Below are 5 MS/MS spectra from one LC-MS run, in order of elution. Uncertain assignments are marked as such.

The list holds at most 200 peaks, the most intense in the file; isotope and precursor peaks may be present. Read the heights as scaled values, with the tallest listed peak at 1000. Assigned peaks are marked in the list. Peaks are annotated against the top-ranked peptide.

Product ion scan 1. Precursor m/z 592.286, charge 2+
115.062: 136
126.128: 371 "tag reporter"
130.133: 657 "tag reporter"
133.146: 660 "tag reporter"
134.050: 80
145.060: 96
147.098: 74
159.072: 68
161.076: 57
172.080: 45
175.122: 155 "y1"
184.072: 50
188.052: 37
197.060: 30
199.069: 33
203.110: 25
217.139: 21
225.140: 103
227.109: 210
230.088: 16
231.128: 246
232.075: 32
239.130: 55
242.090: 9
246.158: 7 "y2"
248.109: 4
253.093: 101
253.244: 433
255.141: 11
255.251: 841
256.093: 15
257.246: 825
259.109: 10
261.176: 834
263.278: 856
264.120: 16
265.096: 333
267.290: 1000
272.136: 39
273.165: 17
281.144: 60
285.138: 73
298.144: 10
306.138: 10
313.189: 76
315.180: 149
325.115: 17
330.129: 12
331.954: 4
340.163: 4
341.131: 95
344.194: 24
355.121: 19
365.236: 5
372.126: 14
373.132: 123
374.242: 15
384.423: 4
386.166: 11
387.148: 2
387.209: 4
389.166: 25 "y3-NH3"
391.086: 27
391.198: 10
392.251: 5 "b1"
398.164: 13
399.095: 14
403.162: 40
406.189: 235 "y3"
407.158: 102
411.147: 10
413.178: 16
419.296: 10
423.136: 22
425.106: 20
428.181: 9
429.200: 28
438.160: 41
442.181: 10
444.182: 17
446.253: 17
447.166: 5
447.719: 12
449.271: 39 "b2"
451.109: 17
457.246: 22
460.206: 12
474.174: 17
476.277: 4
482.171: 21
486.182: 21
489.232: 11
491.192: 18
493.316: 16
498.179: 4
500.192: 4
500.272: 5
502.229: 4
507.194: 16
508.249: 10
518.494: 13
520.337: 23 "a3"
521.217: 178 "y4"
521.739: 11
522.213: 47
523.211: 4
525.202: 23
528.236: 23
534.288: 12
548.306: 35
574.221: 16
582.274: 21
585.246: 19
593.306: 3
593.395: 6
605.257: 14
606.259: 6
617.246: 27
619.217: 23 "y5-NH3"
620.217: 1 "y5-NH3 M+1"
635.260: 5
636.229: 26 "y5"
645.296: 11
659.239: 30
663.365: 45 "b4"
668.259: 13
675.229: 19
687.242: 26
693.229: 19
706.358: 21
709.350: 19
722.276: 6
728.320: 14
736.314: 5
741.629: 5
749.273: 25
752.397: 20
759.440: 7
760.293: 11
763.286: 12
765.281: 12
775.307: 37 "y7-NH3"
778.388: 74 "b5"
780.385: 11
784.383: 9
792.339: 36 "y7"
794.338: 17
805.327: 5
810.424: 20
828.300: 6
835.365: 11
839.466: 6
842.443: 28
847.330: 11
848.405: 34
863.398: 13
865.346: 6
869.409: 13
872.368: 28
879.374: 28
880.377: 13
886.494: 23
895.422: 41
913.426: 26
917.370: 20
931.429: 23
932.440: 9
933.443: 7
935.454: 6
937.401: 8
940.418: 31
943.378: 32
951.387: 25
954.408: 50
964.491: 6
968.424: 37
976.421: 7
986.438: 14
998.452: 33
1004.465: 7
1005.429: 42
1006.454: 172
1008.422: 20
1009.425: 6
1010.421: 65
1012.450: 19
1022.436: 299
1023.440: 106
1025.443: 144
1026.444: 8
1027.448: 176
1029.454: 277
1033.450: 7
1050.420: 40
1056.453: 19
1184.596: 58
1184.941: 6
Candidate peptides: {"(+304.21)-SGVDDC(+57.02)AR": "85%"}
Matched intensity: 19%
Cleavages seen: 7 of 7
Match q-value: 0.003
Residues whose order the peaks leave open: none

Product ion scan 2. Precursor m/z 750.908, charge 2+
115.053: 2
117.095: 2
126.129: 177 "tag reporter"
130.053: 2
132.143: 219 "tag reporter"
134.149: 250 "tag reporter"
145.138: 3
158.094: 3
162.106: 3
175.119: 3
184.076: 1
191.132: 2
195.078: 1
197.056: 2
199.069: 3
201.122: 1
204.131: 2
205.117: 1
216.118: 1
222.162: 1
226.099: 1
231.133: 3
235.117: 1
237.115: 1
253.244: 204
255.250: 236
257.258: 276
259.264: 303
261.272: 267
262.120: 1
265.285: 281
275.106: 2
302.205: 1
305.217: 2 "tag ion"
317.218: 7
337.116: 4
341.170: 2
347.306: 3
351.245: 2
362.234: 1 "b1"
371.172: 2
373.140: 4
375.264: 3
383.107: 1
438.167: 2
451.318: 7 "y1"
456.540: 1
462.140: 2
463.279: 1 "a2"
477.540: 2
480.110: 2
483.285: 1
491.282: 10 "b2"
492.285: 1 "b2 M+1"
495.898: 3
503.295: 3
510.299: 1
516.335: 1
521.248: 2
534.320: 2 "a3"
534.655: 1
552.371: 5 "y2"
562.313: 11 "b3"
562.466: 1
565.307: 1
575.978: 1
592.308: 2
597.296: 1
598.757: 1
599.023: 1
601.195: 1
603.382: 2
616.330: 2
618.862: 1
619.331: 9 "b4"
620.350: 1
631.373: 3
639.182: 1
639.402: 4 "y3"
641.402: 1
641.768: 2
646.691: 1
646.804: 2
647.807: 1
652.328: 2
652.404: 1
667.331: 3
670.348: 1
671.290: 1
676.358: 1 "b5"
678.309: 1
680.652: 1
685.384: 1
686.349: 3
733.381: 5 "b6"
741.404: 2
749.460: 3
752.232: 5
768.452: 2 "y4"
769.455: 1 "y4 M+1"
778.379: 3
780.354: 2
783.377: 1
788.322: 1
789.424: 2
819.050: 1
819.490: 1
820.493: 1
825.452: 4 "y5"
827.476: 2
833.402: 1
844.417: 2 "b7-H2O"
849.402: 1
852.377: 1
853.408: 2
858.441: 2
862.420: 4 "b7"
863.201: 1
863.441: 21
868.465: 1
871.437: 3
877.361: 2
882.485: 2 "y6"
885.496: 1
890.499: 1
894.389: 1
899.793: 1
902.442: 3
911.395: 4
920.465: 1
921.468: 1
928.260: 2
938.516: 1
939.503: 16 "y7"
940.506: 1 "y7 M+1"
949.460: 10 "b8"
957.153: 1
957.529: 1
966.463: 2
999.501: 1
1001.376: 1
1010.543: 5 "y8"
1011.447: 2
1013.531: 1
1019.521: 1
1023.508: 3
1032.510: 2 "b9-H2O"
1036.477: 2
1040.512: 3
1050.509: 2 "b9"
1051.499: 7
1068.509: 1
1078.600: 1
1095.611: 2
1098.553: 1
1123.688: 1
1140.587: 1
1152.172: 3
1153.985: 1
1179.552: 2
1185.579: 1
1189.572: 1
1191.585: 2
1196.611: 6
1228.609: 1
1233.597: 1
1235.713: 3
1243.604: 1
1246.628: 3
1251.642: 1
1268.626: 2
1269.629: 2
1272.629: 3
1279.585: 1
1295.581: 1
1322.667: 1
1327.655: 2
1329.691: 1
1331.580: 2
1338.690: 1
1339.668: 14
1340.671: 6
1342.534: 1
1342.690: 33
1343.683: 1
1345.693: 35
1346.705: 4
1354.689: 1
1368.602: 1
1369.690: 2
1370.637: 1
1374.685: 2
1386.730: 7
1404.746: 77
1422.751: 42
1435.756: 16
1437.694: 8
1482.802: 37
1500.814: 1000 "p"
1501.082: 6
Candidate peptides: {"(+304.21)-GEAGGGESTK(+304.21)": "60%"}

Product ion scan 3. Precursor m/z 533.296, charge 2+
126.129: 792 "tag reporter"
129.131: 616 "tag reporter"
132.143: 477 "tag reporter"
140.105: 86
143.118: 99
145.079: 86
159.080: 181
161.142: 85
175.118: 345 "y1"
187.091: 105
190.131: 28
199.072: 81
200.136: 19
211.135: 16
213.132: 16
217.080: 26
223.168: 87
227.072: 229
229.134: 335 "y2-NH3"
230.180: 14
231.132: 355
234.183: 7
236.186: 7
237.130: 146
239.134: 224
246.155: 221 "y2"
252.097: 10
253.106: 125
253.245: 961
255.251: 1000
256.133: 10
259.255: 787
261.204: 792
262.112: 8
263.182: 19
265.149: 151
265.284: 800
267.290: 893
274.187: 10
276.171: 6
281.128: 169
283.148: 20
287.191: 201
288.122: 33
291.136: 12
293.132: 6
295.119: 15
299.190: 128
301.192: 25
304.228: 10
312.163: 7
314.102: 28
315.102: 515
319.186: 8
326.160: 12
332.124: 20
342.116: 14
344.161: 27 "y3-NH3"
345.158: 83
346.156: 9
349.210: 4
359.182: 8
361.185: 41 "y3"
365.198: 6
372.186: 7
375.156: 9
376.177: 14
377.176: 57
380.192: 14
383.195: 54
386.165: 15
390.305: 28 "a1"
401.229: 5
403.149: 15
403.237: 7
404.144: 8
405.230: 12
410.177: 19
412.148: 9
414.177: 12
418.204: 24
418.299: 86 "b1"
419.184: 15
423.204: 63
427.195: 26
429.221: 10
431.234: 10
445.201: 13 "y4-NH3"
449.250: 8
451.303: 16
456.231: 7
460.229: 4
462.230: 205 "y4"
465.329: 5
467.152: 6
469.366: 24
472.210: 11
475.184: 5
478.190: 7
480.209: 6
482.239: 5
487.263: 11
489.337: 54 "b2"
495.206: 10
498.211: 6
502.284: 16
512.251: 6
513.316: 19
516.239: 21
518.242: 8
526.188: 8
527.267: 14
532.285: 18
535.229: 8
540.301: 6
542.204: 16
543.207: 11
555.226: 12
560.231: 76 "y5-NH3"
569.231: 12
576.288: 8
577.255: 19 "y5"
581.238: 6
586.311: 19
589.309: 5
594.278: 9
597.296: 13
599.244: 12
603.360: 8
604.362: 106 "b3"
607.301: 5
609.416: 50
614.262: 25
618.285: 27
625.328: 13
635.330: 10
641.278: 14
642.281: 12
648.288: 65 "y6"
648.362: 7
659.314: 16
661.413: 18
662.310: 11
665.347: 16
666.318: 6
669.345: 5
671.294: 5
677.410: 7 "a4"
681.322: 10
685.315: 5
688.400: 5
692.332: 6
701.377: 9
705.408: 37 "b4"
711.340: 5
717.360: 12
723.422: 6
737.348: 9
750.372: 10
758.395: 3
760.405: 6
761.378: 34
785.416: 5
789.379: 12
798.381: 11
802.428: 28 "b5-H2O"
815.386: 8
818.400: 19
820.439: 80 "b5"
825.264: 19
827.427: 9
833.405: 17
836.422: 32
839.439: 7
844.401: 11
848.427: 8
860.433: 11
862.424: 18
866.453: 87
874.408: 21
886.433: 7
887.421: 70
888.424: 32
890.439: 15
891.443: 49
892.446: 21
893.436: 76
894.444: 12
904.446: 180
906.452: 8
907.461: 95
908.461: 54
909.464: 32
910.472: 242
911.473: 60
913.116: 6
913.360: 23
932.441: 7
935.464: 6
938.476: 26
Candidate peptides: {"(+304.21)-LADTDAR": "75%"}

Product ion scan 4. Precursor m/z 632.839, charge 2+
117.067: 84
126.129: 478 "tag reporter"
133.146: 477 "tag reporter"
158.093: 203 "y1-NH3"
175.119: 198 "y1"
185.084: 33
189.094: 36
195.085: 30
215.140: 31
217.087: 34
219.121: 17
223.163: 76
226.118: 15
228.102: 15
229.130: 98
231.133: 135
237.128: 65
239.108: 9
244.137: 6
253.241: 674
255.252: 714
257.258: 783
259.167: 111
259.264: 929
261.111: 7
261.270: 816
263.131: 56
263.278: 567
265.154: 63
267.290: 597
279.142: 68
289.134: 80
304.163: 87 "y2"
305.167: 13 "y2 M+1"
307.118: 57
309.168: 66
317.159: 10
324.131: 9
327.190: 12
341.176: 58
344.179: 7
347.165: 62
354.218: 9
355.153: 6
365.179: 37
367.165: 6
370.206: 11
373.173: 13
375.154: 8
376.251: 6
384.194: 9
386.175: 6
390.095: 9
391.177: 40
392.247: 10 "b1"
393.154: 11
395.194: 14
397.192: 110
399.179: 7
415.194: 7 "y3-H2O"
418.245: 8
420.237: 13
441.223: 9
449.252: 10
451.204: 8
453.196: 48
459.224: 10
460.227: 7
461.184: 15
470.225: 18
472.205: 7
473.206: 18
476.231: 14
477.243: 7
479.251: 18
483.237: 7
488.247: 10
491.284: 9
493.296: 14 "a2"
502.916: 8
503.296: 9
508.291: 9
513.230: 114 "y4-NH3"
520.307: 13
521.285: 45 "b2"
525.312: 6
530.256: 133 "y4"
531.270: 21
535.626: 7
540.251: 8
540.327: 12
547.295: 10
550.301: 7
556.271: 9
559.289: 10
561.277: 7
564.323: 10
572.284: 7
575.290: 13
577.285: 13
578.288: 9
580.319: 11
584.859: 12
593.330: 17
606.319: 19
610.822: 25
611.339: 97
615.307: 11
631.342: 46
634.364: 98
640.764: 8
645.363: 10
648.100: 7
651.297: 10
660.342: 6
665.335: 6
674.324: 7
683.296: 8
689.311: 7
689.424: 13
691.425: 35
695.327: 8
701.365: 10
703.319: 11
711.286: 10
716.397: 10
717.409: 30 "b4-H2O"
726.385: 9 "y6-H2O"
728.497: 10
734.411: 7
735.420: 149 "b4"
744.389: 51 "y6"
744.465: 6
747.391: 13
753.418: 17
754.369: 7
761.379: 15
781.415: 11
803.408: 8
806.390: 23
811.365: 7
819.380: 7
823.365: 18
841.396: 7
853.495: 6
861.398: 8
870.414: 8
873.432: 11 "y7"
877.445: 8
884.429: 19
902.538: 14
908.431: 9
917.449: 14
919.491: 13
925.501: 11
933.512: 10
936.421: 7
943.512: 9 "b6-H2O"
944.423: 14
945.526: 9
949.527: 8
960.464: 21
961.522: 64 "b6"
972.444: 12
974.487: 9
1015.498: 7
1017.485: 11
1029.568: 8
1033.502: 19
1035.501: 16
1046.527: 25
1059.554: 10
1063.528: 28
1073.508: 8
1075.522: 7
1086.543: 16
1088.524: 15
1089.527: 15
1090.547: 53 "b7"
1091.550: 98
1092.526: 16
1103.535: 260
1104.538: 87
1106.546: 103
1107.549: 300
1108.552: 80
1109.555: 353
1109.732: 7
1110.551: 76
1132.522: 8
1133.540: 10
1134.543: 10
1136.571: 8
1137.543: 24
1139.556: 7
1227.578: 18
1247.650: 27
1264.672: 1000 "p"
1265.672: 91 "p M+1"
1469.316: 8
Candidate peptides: {"(+304.21)-SELTPEER": "50%"}

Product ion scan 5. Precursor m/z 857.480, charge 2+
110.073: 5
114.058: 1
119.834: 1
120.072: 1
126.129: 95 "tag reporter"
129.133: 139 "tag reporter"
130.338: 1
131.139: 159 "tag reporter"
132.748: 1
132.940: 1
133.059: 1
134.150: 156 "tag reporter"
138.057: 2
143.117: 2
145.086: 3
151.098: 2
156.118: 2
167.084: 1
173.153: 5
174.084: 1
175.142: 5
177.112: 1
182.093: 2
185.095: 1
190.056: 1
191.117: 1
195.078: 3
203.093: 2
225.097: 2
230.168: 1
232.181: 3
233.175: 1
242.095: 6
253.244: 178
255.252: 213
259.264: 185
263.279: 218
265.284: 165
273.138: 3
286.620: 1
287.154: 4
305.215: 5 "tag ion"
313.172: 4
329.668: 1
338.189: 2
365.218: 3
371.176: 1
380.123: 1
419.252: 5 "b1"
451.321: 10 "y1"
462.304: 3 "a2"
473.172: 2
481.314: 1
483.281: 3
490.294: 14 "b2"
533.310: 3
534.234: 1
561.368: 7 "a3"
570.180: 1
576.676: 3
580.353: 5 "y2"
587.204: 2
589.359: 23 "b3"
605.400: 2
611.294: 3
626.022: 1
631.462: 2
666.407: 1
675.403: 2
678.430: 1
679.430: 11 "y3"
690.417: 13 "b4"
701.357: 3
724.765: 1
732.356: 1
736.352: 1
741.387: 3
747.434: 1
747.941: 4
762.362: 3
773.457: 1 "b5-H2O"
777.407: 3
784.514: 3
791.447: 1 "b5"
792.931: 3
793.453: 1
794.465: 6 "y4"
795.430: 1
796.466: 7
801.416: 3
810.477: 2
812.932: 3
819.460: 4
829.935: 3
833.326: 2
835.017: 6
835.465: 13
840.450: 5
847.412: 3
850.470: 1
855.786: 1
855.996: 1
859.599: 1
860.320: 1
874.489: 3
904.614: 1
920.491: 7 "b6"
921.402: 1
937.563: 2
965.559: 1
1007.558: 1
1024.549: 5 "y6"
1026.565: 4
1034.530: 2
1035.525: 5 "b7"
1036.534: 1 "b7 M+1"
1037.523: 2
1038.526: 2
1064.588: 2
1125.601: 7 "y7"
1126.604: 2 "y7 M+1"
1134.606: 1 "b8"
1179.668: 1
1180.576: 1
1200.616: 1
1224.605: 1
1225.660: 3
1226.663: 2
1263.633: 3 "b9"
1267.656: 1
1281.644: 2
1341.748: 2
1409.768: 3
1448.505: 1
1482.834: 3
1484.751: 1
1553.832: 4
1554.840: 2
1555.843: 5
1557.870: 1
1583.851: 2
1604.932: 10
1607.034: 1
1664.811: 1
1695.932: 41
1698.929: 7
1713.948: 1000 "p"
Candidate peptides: {"(+304.21)-NAVTTEDVEK(+304.21)": "90%"}
Matched intensity: 57%
Cleavages seen: 9 of 9
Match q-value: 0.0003
Residues whose order the peaks leave open: none

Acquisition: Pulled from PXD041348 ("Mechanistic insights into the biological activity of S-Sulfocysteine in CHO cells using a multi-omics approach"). The biological source of the sample is Cricetulus griseus. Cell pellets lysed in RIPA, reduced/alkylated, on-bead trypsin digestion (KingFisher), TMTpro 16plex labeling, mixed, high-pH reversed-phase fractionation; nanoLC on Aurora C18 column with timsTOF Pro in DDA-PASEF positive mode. Sample details: run type: fraction series; strain: CHO-K1 GS; material: cells; extract: tryptic peptides, high pH reversed-phase fraction; fraction: fraction 1. Digest: trypsin. Source instrument: timsTOF Pro.